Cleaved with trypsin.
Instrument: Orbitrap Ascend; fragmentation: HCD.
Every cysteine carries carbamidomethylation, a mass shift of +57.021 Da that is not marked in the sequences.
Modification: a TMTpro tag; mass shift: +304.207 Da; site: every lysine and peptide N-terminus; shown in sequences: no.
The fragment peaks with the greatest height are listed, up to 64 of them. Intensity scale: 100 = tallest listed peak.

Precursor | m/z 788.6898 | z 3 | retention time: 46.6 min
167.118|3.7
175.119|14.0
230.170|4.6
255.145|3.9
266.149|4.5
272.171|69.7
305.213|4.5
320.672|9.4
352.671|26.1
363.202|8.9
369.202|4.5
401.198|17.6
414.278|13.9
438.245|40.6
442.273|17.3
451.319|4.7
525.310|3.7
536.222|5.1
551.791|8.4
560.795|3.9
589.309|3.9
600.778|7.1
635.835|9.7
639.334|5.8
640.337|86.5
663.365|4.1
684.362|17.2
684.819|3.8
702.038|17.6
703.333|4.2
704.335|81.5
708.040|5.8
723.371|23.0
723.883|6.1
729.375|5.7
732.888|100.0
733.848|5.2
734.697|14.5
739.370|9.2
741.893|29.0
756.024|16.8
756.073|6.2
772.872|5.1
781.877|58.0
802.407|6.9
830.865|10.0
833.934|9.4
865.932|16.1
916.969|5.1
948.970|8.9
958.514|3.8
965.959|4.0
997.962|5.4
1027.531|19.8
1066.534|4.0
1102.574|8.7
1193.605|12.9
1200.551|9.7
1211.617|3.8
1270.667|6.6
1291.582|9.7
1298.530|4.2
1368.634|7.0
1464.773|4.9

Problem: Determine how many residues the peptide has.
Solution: Number of residues: 17.

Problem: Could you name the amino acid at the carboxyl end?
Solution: R (arginine).

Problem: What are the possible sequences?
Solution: HM[+15.9949]DPPPAPVQDRS[+79.9663]PS[+79.9663]PR (secure)

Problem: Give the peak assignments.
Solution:
- 640.337: b3-64
- 704.335: b3
- 272.171: y2
- 781.877: y14-98^2+
- 438.245: y4-98
- 352.671: b3^2+
- 401.198: b4^2+
- 442.273: b1
- 756.024: prec-98^3+
- 865.932: b13-98^2+
- 175.119: y1
- 414.278: a1
- 830.865: y14^2+
- 1200.551: y10-98
- 363.202: int(PPPA)
- 600.778: y10-98^2+
- 1368.634: y12-98
- 997.962: b15-98^2+
- 536.222: y4
- 266.149: int(PPA)
- 305.213: whole tag
- 1298.530: y10
- 1066.534: b7
- 589.309: b2
- 255.145: y2-17
- 684.819: y12-98^2+
- 525.310: b2-64

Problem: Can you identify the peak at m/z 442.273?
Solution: That's b1 at m/z 442.273, in other words the first residue (H), charge 1+.

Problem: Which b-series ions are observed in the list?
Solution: b1, b2, b3, b4 and b7.

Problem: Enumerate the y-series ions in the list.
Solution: y1, y2, y4, y10 and y14.